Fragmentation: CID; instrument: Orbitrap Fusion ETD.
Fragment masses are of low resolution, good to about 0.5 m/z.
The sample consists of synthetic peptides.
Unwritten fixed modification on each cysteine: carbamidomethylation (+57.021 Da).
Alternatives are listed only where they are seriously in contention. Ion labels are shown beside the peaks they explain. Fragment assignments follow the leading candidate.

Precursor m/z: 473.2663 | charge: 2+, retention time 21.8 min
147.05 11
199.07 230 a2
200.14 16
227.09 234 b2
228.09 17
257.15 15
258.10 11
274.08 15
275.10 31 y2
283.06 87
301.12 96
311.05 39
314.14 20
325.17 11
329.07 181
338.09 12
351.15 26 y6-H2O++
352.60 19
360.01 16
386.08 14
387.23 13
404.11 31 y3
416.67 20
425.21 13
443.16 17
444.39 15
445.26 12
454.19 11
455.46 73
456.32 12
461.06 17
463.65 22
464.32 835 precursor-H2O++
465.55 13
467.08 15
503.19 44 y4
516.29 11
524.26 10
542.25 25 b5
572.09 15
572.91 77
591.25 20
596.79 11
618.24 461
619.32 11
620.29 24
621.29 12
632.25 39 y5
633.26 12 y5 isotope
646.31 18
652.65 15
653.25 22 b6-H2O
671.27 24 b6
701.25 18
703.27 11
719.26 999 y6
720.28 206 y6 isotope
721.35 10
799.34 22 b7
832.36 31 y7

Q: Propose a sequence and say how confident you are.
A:
1. LLSEVEQK, confident

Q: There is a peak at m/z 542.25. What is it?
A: The ion b5 gives the peak at m/z 542.25; it corresponds to the first 5 residues (LLSEV), charge 1+.